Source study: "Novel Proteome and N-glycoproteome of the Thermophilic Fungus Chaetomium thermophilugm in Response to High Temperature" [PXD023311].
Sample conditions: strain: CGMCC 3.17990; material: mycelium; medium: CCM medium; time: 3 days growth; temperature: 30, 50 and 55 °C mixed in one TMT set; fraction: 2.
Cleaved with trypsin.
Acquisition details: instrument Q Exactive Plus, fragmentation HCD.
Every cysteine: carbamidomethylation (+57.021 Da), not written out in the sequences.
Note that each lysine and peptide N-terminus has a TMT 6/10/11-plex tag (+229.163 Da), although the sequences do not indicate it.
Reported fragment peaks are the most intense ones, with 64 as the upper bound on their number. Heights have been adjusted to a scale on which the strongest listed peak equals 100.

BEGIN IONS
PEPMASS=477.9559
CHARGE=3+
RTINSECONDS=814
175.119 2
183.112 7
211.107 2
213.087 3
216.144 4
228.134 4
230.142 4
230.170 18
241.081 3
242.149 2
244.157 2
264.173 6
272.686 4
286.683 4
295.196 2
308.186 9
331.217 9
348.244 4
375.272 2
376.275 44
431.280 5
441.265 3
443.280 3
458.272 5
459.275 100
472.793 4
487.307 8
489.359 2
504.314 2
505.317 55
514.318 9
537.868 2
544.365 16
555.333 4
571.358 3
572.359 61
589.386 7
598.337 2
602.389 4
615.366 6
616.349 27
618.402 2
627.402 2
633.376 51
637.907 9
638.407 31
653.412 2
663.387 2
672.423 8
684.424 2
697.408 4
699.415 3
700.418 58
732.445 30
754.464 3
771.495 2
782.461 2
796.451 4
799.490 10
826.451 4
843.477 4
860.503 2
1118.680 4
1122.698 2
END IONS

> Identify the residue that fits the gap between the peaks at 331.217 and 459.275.
Subtraction gives 128.058, which matches the residue mass of glutamine (Q) (128.059).

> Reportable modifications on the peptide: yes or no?
No.

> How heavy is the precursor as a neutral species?
With 1.00728 as the proton mass, (m/z − 1.00728) × 3 = 1430.846 Da.

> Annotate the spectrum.
mz,ion
376.275,y1 +K
505.317,y2 +E
633.376,y3 +Q
732.445,y4 +V
860.503,y5 +Q
331.217,b1 +T
459.275,b2 +Q
572.359,b3 +I
700.418,b4 +Q
799.490,b5 +V
487.307,y2-H2O
244.157,y2-H2O++
615.366,y3-H2O
616.349,y3-NH3
308.186,y3-H2O++
843.477,y5-NH3
441.265,b2-H2O
555.333,b3-NH3
782.461,b5-NH3
431.280,a2
544.365,a3
672.423,a4
771.495,a5
228.134,int(QV)
242.149,int(QI)
230.170,intact tag

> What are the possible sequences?
  TQIQVQEK 99%
Likely co-fragmented peptide: AAAALGSGETK/3 at m/z 478.62, with b3 443.280, b4 514.318, b5 627.402, y4 663.387, b6 684.424